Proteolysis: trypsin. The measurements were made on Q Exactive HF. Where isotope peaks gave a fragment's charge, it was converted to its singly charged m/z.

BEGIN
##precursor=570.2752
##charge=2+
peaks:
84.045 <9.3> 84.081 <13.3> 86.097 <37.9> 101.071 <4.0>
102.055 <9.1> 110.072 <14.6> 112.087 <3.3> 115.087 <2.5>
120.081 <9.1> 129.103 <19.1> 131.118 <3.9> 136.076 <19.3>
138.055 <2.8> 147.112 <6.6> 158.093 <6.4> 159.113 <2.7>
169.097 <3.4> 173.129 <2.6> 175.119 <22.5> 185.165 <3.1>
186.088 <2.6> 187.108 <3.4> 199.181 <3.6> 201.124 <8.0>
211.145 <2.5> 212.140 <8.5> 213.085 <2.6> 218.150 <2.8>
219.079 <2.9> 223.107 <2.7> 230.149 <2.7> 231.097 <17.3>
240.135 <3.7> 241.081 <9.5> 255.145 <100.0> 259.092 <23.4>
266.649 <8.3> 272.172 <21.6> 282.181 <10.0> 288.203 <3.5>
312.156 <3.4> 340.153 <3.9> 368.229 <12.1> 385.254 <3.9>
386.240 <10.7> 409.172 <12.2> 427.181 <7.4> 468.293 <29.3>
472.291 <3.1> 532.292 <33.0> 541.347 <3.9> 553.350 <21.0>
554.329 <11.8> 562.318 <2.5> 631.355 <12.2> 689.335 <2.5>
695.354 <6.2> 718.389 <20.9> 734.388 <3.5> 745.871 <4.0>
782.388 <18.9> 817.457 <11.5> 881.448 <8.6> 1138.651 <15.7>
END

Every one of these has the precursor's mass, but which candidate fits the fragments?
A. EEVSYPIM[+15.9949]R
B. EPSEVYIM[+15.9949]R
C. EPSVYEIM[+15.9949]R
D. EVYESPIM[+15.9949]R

A

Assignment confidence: 0.98
Fragment assignments:
- Imm-E-H2O, 84.045
- Imm-L/I, 86.097
- a1, 102.055
- Imm-R-NH3, 112.087
- Imm-Y, 136.076
- y1-NH3, 158.093
- y1, 175.119
- a2, 231.097
- b2-H2O, 241.081
- b2, 259.092
- y4²⁺, 266.649
- b3-H2O, 340.153
- b4-H2O, 427.181
- y4-CH4SO, 468.293
- y4, 532.292
- y5-CH4SO, 631.355
- y5, 695.354
- y6-CH4SO, 718.389
- y6, 782.388
- y7-CH4SO, 817.457
- y7, 881.448